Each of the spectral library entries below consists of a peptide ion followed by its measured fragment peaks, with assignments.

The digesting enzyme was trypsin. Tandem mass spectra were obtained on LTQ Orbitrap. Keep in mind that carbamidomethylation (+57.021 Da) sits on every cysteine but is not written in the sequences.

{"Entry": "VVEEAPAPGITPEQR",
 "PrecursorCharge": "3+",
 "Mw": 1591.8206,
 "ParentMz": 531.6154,
 "Mz": [110.072,113.657,120.081,128.109,128.868,129.101,134.083,136.076,141.103,145.098,147.111,155.082,169.098,169.132,171.150,173.092,173.124,175.119,199.107,199.146,201.087,201.124,202.117,221.128,231.111,240.176,246.781,259.090,261.254,265.142,268.168,272.172,303.178,315.673,323.173,330.134,355.191,369.222,373.210,409.235,429.197,430.217,432.210,440.734,449.247,449.743,450.239,506.271,512.246,513.227,514.253,522.324,528.271,529.274,554.279,586.301,593.310,625.324,630.327,692.363,731.409,732.461,733.454,743.415,744.407,779.405,800.431,801.421,846.441,850.422,879.468,892.487,897.487],
 "intensity": [9,5,20,5,6,10,7,11,10,16,9,20,15,14,33,23,8,21,8,19,7,13,7,8,13,7,6,9,8,22,10,15,22,7,10,14,7,9,10,9,18,8,18,8,33,14,11,9,12,27,35,9,23,100,11,10,46,11,54,17,10,39,11,11,10,62,45,10,15,11,10,48,47],
 "label": ["","","","","","","","","","","","","","","a2","","","y1","","b2","","","","","","","","","","y4²⁺","internal PGI","","y2","","internal PAPG","internal EEA","","","","","","","","y8-NH3²⁺","y8²⁺","","","","y4-NH3","","","","b5","y4","","","","b6","y5","","","","","y6","","","y7","","","","y8-H2O","","y8"]}
How sure: confident